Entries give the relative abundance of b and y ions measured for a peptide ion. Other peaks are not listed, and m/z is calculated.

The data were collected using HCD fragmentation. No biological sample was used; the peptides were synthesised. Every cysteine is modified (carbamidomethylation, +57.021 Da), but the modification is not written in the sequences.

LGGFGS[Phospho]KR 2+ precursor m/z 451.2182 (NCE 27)
- 171.11 37 = b2
- 175.12 27 = y1
- 228.13 24 = b3
- 303.21 26 = y2
- 337.65 7 = y5^2
- 366.17 51 = y6^2
- 375.20 4 = b4
- 394.68 100 = y7^2
- 527.23 11 = y4
- 674.30 6 = y5
- 731.32 23 = y6
- 788.35 58 = y7

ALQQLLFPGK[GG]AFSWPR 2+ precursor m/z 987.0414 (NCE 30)
- 175.12 3 = y1
- 185.13 6 = b2
- 272.17 8 = y2
- 313.19 12 = b3
- 441.25 17 = b4
- 545.28 4 = y4
- 554.33 20 = b5
- 580.30 5 = y9^2
- 667.41 11 = b6
- 692.35 4 = y5
- 763.39 5 = y6
- 814.48 5 = b7
- 1062.55 6 = y8
- 1159.60 100 = y9
- 1306.67 48 = y10
- 1419.75 24 = y11
- 1532.84 8 = y12

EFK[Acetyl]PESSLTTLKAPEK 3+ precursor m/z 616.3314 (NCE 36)
- 147.11 27 = y1
- 276.16 8 = y2
- 373.21 100 = y3
- 393.74 2 = y7^2
- 444.25 66 = y4
- 447.22 49 = b3
- 500.81 6 = y9^2
- 544.32 4 = y10^2
- 572.34 38 = y5
- 587.84 18 = y11^2
- 652.36 12 = y12^2
- 685.42 26 = y6
- 700.89 61 = y13^2
- 785.94 5 = y14^2
- 786.47 37 = y7
- 847.38 1 = b7
- 887.52 59 = y8
- 1000.60 14 = y9
- 1087.64 16 = y10
- 1174.67 43 = y11
- 1303.71 18 = y12
- 1400.76 2 = y13

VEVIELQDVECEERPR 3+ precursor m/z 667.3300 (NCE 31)
- 175.12 3 = y1
- 229.12 62 = b2
- 272.17 4 = y2
- 328.19 19 = b3
- 423.70 2 = y6^2
- 428.27 5 = y3
- 441.27 2 = b4
- 488.22 2 = y7^2
- 537.75 16 = y8^2
- 557.32 3 = y4
- 595.27 8 = y9^2
- 659.30 17 = y10^2
- 686.36 1 = y5
- 715.84 39 = y11^2
- 780.36 74 = y12^2
- 836.90 89 = y13^2
- 846.39 2 = y6
- 886.44 100 = y14^2
- 950.96 25 = y15^2

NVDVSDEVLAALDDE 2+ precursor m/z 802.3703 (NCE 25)
- 148.06 95 = y1
- 214.12 36 = b2
- 263.09 82 = y2
- 329.15 30 = b3
- 378.11 92 = y3
- 428.21 21 = b4
- 491.20 100 = y4
- 562.24 79 = y5
- 633.27 73 = y6
- 746.36 53 = y7
- 759.32 42 = b7
- 858.38 71 = b8
- 971.47 55 = b9
- 1042.51 73 = b10
- 1113.54 60 = b11
- 1226.63 17 = b12

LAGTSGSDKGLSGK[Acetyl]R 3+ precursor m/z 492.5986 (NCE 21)
- 185.13 20 = b2
- 242.15 3 = b3
- 343.20 3 = b4
- 523.78 5 = y10^2
- 567.30 15 = y11^2
- 617.82 6 = y12^2
- 646.33 100 = y13^2
- 681.85 34 = y14^2

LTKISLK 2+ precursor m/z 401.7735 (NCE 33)
- 147.11 91 = y1
- 215.14 18 = b2
- 260.20 41 = y2
- 294.71 8 = y5^2
- 343.23 15 = b3
- 345.23 22 = y6^2
- 347.23 76 = y3
- 456.32 11 = b4
- 460.31 68 = y4
- 543.35 21 = b5
- 588.41 82 = y5
- 689.46 100 = y6